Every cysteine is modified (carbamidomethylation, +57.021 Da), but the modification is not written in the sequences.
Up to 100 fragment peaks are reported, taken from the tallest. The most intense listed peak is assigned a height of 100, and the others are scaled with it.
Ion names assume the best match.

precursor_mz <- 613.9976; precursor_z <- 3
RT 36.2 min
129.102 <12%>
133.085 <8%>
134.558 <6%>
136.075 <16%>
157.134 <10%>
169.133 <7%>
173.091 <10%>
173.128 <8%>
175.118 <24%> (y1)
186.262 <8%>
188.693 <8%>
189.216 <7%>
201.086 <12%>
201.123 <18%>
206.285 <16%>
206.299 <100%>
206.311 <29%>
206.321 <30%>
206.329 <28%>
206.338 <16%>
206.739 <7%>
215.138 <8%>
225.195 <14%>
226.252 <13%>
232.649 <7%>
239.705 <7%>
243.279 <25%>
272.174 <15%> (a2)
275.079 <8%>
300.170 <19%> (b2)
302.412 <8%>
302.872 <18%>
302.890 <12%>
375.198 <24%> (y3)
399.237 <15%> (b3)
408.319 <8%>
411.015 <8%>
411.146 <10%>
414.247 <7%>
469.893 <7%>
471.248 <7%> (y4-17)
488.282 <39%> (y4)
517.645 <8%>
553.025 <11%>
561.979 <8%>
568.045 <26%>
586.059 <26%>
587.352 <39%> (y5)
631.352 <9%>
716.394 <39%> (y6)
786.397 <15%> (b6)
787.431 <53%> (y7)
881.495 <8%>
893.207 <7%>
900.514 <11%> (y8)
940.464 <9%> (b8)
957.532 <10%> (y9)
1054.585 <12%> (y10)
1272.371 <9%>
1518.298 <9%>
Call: WLVLCNPGLAEVIAER
P(correct): 99%
PTMs: only the fixed ones
Precursor error: -0.2 ppm
Matched intensity: 34%
Protein: Glycogen phosphorylase, muscle form (Pygm, Q9WUB3)
Organism: Mus musculus
Observed mass: 1838.971 Da

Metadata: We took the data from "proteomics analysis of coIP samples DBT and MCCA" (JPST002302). The specimen is from Mus musculus. Cleaved with trypsin. Setup: Q Exactive, HCD.